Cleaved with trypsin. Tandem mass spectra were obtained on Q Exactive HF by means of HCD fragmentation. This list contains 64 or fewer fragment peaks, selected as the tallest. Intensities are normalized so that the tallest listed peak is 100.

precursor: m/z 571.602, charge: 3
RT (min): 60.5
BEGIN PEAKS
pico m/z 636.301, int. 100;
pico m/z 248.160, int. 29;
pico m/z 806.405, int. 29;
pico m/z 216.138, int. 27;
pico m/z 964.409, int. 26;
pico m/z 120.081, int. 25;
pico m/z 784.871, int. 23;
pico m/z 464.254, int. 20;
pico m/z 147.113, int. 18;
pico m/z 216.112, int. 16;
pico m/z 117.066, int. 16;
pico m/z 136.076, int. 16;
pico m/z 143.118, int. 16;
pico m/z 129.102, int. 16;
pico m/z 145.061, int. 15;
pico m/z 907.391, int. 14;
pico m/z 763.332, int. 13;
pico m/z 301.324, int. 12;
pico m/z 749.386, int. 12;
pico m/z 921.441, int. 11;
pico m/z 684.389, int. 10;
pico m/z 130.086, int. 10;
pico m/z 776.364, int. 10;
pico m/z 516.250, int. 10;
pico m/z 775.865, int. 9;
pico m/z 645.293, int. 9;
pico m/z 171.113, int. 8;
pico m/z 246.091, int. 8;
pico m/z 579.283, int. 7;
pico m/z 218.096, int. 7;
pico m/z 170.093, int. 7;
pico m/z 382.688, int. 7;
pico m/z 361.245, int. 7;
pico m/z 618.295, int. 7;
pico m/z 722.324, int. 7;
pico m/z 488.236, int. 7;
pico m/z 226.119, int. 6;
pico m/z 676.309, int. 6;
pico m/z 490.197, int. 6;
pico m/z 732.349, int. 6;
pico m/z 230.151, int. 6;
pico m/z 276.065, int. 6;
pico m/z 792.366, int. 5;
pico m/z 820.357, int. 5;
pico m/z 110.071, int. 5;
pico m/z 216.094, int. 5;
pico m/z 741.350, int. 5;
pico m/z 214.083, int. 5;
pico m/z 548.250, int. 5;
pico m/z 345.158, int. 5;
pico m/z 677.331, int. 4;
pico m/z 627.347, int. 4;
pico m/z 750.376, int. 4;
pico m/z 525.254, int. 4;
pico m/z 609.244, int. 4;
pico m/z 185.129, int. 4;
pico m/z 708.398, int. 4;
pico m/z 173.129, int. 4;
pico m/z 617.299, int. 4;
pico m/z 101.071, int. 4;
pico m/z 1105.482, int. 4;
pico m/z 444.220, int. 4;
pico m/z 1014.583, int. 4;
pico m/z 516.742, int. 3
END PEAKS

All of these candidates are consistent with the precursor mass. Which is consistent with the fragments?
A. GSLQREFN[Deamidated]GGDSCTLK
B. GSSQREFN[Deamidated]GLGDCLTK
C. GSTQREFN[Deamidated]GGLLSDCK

B: GSSQREFN[Deamidated]GLGDCLTK. How many b and y ions match? 5 for A, 18 for B and 4 for C.

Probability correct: 99%
Labelled peaks: 101.071 -> imm(Q); 117.066 -> a2; 120.081 -> imm(F); 129.102 -> y1-H2O; 130.086 -> y1-NH3; 143.118 -> internal GL-CO; 145.061 -> b2; 147.113 -> y1; 171.113 -> internal GL; 214.083 -> b3-H2O; 230.151 -> y2-H2O; 248.160 -> y2; 276.065 -> internal GDC; 361.245 -> y3; 464.254 -> y4; 516.250 -> b5; 579.283 -> y5; 617.299 -> a6; 618.295 -> y6-H2O; 636.301 -> y6; 645.293 -> b6; 677.331 -> y12++; 732.349 -> y7-NH3; 741.350 -> y13++; 749.386 -> y7; 775.865 -> y14-H2O++; 776.364 -> y14-NH3++; 784.871 -> y14++; 792.366 -> b7; 806.405 -> y8; 907.391 -> b8; 921.441 -> y9; 964.409 -> b9